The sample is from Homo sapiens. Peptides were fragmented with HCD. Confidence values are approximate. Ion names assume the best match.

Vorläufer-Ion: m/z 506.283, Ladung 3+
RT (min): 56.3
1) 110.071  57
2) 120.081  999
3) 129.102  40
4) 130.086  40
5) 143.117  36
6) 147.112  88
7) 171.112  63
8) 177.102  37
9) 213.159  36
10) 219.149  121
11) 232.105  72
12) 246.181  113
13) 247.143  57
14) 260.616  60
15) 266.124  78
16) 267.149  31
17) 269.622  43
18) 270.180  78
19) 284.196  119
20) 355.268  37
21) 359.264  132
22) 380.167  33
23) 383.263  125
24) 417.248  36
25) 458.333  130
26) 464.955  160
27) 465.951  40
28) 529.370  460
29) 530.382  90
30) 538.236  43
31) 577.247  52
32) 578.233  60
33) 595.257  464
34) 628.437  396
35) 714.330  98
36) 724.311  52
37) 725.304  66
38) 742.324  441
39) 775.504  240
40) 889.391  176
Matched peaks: 147.112 is y1; 246.181 is y2; 359.264 is y3; 458.333 is y4; 529.370 is y5; 628.437 is y6; 775.504 is y7; 266.124 is b2; 380.167 is b3; 538.236 is b5; 269.622 is b5^2; 595.257 is b6; 742.324 is b7; 889.391 is b8; 129.102 is y1-H2O; 130.086 is y1-NH3; 232.105 is b4-H2O^2; 260.616 is b5-H2O^2; 577.247 is b6-H2O; 578.233 is b6-NH3; 724.311 is b7-H2O; 725.304 is b7-NH3; 714.330 is a7; 143.117 is int. VA-CO; 171.112 is int. VA; 213.159 is int. VL; 219.149 is int. FV-CO; 247.143 is int. FV; 270.180 is int. VAV; 284.196 is int. AVL; 383.263 is int. VAVL; 417.248 is int. FVAV; 110.071 is imm H; 120.081 is imm F
Putative peptide: HQNTGGFFVAVLVK
Conf.: 90%
Other contenders: n/a
Modifications: none | Monoisotopic mass: 1515.8198 Da | Cleavages seen: 11 of 13 | Protein's organism: Homo sapiens | Observed mass: 1515.827 Da | Residues whose order the peaks leave open: H1-Q2, T4-G5